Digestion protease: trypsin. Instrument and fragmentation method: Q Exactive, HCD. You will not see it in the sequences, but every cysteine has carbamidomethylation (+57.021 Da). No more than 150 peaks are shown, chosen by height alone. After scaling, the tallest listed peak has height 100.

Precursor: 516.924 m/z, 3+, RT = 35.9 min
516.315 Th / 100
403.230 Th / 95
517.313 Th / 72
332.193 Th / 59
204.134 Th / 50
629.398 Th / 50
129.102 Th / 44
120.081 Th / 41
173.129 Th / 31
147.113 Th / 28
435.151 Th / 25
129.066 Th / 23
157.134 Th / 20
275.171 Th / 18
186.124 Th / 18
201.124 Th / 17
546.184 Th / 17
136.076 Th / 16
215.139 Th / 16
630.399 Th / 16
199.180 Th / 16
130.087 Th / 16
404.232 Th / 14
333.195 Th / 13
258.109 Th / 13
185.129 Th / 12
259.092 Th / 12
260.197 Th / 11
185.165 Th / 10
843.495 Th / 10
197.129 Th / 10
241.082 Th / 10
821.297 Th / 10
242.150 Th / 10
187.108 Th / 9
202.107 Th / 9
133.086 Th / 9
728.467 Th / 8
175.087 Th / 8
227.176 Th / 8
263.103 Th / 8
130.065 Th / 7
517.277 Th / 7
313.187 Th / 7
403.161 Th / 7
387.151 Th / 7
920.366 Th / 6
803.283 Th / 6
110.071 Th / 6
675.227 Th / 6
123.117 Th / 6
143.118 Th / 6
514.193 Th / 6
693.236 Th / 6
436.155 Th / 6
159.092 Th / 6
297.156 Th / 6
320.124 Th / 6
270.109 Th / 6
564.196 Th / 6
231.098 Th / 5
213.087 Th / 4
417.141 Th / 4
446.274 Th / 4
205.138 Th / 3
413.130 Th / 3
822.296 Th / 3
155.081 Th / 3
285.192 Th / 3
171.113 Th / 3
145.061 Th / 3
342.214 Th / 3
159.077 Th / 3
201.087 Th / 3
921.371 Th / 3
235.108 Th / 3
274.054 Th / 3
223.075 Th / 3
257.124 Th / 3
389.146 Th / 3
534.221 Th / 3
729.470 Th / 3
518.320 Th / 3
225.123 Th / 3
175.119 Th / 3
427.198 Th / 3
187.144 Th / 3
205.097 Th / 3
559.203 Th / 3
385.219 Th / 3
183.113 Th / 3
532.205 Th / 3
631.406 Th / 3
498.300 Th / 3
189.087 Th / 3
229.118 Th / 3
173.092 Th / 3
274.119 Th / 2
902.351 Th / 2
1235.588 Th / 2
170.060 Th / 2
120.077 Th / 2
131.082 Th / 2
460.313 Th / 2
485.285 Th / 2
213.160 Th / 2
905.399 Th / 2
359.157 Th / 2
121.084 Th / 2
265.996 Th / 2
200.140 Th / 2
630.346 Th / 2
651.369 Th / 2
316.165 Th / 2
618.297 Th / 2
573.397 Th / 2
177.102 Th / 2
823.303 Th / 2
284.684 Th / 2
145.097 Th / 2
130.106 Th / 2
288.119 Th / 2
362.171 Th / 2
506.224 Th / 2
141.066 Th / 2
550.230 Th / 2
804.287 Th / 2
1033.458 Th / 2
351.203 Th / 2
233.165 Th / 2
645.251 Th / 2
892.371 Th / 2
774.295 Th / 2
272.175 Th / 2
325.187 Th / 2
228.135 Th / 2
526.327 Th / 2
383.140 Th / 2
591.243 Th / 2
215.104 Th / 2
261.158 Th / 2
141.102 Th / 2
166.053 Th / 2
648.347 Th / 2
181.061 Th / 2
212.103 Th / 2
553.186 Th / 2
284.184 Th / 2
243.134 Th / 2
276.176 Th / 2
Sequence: GAEEN[+0.9840]GFDVIIAGAGK (0.95)
PTMs: deamidation on N5
Calculated monoisotopic mass: 1547.7468 Da
Precursor neutral mass: 1547.750 Da
Order not shown by the fragments: G1-A2, N5-G6
Peak identities: 120.08 immonium F, 121.08 immonium F 13C, 129.07 b2, 129.10 y1-H2O, 130.09 y1-NH3, 130.11 y1-H2O 13C, 147.11 y1, 157.13 IA-CO internal, 173.09 AE-CO internal, 177.10 GF-CO internal, 185.13 IA internal, 185.17 VI-CO internal, 186.12 y2-H2O, 187.11 y2-NH3, 199.18 II-CO internal, 201.09 AE internal, 204.13 y2, 205.10 GF internal, 205.14 y2 13C, 213.16 VI internal, 215.10 DV internal, 227.18 II internal, 231.10 EE-CO internal, 235.11 FD-CO internal, 241.08 EE-H2O internal, 242.15 IAG internal, 257.12 AGAG internal, 258.11 b3, 259.09 EE internal, 263.10 FD internal, 275.17 y3, 276.18 y3 13C, 313.19 IAGA internal, 320.12 N[+0.9840]GF internal, 332.19 y4, 333.20 y4 13C, 359.16 a4, 362.17 FDV internal, 387.15 b4, 403.23 y5, 404.23 y5 13C, 435.15 N[+0.9840]GFD internal, 436.16 N[+0.9840]GFD internal 13C, 559.20 b6, 629.40 y7, 630.40 y7 13C, 631.41 y7 13C2, 728.47 y8, 729.47 y8 13C, 803.28 b8-H2O, 804.29 b8-H2O 13C, 821.30 b8, 822.30 b8 13C, 823.30 b8 13C2, 843.50 y9, 892.37 a9, 902.35 b9-H2O, 920.37 b9, 921.37 b9 13C